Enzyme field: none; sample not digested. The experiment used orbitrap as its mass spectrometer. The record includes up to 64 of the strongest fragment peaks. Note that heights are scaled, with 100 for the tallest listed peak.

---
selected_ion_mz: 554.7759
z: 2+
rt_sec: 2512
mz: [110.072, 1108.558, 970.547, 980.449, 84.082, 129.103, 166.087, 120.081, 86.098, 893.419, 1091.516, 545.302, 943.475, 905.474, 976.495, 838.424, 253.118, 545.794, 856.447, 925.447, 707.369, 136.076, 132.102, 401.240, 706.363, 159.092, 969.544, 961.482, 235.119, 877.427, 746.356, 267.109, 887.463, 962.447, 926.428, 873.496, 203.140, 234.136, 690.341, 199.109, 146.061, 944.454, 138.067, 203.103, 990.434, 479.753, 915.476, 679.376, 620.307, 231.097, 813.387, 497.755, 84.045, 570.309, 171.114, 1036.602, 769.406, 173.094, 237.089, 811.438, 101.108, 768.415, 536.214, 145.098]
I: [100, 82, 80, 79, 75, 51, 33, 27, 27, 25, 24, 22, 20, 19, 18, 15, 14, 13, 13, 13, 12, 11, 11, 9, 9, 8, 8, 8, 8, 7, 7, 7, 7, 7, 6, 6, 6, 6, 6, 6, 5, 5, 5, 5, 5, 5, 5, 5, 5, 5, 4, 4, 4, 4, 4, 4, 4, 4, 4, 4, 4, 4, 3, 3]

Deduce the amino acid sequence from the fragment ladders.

In neutral form, the 2+ precursor at m/z 554.7759 has a mass of 1107.537 Da.

y-ion series, C-terminus onward, starting at 19.018 (water plus a proton):
y1 166.087: +147.069 = F
y2 253.118: +87.031 = S
y(n) 746.356: +493.238 = a stretch that the mass alone does not identify
y(n) 893.419: +147.063 = F
y(n) 980.449: +87.030 = S
Remaining mass between the last y ion and MH+: 128.10 = K

From the N-terminus, the b series, with one proton (1.007) as its origin:
b(n) 769.406: +768.399 = a stretch that the mass alone does not identify
b(n) 856.447: +87.041 = S
b(n) 943.475: +87.028 = S
From the end of the b ladder to the whole peptide (MH+, less water): 147.06 = F

b 769.406 plus y 746.356 differs from the neutral mass plus two protons by 406.21 = a stretch that the mass alone does not identify

Reading, N- to C-terminus: KSF<406.21>SSF (unresolved stretches are given as masses).

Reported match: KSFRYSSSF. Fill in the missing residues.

The gap of 406.21 is RYS, calculated 406.196.
Whole peptide: calculated 1107.535 Da, measured 1107.537.

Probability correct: 99%
Annotation: y1+ 166.087 | y2+ 253.118 | y6+ 746.356 | y7+ 893.419 | y8+ 980.449 | b6+ 769.406 | b7+ 856.447 | b8+ 943.475 | y8-H2O+ 962.447 | b2-NH3+ 199.109 | b7-H2O+ 838.424 | b8-H2O+ 925.447 | b8-NH3+ 926.428 | a1+ 101.108 | a8+ 915.476 | immonium K-NH3 84.082 | immonium F 120.081 | immonium Y 136.076